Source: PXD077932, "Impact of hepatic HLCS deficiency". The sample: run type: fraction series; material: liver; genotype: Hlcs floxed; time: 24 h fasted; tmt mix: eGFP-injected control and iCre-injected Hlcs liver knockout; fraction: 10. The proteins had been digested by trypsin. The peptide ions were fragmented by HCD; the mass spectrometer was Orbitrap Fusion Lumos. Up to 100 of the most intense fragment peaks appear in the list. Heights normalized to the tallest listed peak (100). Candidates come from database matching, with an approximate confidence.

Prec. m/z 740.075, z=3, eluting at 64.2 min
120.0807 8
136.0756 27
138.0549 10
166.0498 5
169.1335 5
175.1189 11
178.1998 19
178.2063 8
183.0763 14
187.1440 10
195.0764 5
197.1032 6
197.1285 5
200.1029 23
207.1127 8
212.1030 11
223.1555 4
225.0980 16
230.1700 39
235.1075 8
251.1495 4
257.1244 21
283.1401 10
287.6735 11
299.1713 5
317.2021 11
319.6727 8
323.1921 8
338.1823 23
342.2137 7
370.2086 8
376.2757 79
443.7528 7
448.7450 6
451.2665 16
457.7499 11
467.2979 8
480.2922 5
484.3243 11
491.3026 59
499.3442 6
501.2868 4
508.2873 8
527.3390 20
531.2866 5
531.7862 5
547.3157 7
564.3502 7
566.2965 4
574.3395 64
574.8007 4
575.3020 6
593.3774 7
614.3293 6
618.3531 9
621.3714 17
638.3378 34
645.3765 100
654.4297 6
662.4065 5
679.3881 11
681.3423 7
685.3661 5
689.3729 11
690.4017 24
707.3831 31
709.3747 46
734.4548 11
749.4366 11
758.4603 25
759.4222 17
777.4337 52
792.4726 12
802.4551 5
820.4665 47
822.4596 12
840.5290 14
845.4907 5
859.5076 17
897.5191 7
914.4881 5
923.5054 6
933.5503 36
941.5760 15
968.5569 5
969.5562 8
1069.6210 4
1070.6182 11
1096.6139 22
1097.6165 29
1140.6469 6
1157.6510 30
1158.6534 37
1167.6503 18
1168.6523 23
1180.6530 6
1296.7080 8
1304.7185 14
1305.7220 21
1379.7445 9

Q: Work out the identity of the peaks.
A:
* 175.1189 = y(1)
* 484.3243 = y(4)
* 654.4297 = y(6)
* 840.5290 = y(8)
* 941.5760 = y(9)
* 1070.6182 = y(10)
* 1157.6510 = y(11)
* 1304.7185 = y(12)
* 317.2021 = b(1)
* 527.3390 = b(3)
* 690.4017 = b(4)
* 777.4337 = b(5)
* 914.4881 = b(6)
* 457.7499 = b(6)²⁺
* 531.2866 = b(7)²⁺
* 574.8007 = b(8)²⁺
* 467.2979 = y(4)-NH3
* 759.4222 = b(5)-H2O
* 448.7450 = b(6)-H2O²⁺
* 499.3442 = a(3)
* 662.4065 = a(4)
* 749.4366 = a(5)
* 120.0807 = immonium F
* 136.0756 = immonium Y
* 230.1700 = tag ion
* 531.7862 = b(7)²⁺+i
* 575.3020 = b(8)²⁺+i
* 1158.6534 = y(11)+i
* 1305.7220 = y(12)+i

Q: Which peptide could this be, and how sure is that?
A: [+229.1629]-SPIYSHFSETVSGLPVIR, very high, 99%

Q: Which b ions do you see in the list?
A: b1, b3, b4, b5, b6, b7 and b8.